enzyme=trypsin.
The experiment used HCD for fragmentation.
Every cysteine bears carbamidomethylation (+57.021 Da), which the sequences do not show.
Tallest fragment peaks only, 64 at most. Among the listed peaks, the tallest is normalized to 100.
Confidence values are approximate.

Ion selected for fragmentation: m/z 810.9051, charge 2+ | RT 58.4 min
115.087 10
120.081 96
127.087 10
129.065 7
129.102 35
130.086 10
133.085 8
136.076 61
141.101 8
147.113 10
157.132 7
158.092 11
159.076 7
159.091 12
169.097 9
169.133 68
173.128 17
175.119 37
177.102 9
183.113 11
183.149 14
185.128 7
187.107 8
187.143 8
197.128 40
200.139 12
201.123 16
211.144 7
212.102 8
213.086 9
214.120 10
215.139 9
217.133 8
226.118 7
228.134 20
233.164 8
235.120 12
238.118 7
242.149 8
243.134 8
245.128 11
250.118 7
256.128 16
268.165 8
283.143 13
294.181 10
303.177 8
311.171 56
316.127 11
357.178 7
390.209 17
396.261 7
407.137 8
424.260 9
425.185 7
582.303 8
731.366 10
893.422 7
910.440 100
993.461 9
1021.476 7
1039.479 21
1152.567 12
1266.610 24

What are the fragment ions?
175.119	y1
303.177	y3
390.209	y4
910.440	y8
1039.479	y9
1152.567	y10
1266.610	y11
159.076	b2
256.128	b3
158.092	y1-NH3
1021.476	y9-H2O
238.118	b3-H2O
228.134	a3
268.165	APV internal
311.171	PVN internal
357.178	NLE internal
120.081	Imm-F

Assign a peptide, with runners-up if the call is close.
SAPVNLEPFFESAGR
Assignment confidence: very high, 99%
Could also be: none in contention

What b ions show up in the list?
b2 and b3.